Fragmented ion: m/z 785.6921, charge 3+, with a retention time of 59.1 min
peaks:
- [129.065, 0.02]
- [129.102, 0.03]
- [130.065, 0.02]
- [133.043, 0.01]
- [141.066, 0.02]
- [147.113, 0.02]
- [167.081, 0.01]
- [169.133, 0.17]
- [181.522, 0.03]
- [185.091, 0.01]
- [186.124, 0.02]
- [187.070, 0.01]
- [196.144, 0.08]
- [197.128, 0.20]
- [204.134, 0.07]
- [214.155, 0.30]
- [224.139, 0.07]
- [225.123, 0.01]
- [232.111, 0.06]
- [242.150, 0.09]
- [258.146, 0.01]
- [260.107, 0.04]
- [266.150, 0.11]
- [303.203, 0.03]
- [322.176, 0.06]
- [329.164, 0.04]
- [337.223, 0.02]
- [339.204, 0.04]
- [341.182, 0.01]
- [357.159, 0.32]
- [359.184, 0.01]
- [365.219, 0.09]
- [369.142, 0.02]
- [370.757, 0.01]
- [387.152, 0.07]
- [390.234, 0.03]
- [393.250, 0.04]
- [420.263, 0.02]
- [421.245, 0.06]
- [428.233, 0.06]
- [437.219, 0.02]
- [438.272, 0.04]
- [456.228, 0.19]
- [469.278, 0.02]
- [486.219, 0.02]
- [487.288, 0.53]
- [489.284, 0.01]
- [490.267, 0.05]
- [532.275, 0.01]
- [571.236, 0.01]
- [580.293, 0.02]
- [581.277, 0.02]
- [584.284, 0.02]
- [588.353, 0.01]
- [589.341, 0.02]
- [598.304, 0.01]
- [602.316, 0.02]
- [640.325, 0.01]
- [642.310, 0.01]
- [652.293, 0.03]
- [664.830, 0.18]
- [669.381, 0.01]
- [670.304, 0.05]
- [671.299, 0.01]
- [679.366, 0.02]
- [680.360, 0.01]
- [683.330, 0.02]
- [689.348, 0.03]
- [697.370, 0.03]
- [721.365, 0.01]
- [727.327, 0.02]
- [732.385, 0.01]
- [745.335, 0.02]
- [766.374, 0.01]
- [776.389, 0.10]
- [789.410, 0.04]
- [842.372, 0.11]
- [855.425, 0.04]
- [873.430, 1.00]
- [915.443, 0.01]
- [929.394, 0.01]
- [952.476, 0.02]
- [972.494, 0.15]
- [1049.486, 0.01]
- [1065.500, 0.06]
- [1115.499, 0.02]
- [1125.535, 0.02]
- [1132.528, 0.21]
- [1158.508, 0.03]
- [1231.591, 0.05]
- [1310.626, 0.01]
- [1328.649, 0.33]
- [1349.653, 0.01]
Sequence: KPGDDAVTMGEGMNYGSLEQQK
Estimated confidence: 0.90
Not ruled out: n/a
Modified residues: none | Chemical formula: C97H155N27O37S2 | Theoretical neutral mass: 2354.0519 Da | Error: +1.1 ppm | Share of listed intensity explained: 5% | Bonds covered: 7 of 21 | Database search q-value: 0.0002 | Organism: Toxoplasma gondii | Neutral mass: 2354.054 Da | Order not fixed by the main ion series: K1-V7, T8-G12, M13-N14, S17-L18, E19-Q21
Annotation:
129.102 → y1-H2O
147.113 → y1
258.146 → y2-NH3
266.150 → b3-NH3
532.275 → y4
571.236 → b12-NH3²⁺
683.330 → b7
732.385 → y6
766.374 → b8-H2O
789.410 → y7
952.476 → y8
1049.486 → y9-NH3
1158.508 → b12
Looks chimeric with: QLPVC(+57.02)VPSSDPSVGK [z=2] - y2 204.134, b2 242.150, y3 303.203, b3 339.204, y4 390.234, b4 438.272, y5 487.288, b5 598.304, y6 602.316, y7 689.348, b6 697.370, y9 873.430, y10 972.494, y11 1132.528, y12 1231.591, y13 1328.649

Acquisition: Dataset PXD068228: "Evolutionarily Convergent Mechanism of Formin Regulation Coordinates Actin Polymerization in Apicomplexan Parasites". Sample from Toxoplasma gondii ME49. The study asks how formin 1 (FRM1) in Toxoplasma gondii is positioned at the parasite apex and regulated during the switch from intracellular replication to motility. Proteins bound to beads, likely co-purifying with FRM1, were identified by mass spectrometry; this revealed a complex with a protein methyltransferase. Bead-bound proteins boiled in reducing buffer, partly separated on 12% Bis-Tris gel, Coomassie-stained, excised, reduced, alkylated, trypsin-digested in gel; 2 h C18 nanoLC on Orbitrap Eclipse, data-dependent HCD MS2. Conditions of this sample: strain: ME49; extract: in-gel tryptic digest. Digestion protease: trypsin. Spectra from Orbitrap Eclipse.